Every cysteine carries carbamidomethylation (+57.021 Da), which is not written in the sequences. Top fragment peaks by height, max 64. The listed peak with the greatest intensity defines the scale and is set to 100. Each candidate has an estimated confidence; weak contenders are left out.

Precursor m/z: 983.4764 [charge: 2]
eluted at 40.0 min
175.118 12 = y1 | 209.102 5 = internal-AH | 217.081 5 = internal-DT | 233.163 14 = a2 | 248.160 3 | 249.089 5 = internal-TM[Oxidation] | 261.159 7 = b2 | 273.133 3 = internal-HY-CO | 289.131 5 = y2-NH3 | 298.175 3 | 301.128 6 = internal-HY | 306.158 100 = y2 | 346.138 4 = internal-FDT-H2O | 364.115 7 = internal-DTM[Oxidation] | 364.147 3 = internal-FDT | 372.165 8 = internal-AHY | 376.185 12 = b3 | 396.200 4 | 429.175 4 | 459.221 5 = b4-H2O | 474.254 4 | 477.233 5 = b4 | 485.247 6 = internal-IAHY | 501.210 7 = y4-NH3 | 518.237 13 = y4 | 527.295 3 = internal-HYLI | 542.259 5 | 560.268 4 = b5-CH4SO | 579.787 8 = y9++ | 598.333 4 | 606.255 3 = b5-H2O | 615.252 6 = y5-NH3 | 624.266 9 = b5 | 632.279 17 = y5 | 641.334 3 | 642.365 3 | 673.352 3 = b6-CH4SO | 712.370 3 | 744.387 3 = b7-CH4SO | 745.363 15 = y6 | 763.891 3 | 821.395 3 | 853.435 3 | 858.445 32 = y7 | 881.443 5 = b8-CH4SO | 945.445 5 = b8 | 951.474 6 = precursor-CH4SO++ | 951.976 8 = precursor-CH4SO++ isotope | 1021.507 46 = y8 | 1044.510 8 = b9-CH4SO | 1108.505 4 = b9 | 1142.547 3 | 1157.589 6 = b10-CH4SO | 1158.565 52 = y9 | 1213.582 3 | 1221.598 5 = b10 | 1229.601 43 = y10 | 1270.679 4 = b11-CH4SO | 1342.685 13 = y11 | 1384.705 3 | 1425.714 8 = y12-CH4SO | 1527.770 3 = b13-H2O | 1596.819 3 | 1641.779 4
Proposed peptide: LFDTM[Oxidation]IAHYLINPDMR (confidence 99%)
PTMs: oxidation on M5; Precursor error: -5.4 ppm; Organism: Flavobacterium johnsoniae; Measured neutral mass: 1964.938 Da; Residues whose order the peaks leave open: L1-F2, P13-D14

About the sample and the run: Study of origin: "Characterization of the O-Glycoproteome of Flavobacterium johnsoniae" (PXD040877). Organism of origin: Flavobacterium johnsoniae UW101. Proteolysis was carried out with trypsin. Instrument | Orbitrap Fusion Lumos.